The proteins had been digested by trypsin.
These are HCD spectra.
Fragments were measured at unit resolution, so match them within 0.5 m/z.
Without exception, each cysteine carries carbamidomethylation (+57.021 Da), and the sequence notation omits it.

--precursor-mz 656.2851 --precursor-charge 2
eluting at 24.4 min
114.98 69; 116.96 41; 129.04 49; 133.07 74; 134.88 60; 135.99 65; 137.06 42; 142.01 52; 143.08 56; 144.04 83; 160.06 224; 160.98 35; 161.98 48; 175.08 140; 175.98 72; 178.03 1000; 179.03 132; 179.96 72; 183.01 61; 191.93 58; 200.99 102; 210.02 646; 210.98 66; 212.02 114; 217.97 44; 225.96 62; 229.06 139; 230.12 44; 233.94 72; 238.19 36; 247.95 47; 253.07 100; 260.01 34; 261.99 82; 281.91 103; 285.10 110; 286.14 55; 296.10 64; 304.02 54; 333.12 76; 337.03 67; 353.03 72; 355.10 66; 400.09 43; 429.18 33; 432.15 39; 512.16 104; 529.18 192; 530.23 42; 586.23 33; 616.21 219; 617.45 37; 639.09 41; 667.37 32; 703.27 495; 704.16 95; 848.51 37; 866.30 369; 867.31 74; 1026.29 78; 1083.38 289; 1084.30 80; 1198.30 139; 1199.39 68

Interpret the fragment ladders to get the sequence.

The precursor m/z of 656.2851 at charge 2+ translates to a neutral mass of 1310.556 Da.

y series | from C-terminus | start H2O + H+ (19.018):
y1 175.08: +156.06 = R
y2 304.02: +128.94 = E
y3 432.15: +128.13 = K/Q
y4 529.18: +97.03 = P
y5 616.21: +87.03 = S
y6 703.27: +87.06 = S
y7 866.30: +163.03 = Y
y8 1026.29: +159.99 = C(+57.02)
y9 1083.38: +57.09 = G
y10 1198.30: +114.92 = D
Last y ion to whole peptide (MH+): 113.26 = L/I

The match is the peptide LDGCYSSPQER. Its calculated mass is 1310.556 Da. The ladders do not distinguish L from I or K from Q.

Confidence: 99%
Ions assigned: 135.99 imm. Y, 175.08 y1, 200.99 a2, 212.02 b2-NH3, 229.06 b2, 304.02 y2, 432.15 y3, 512.16 y4-NH3, 529.18 y4, 530.23 y4 isotope, 616.21 y5, 703.27 y6, 704.16 y6 isotope, 866.30 y7, 867.31 y7 isotope, 1026.29 y8, 1083.38 y9, 1084.30 y9 isotope, 1198.30 y10, 1199.39 y10 isotope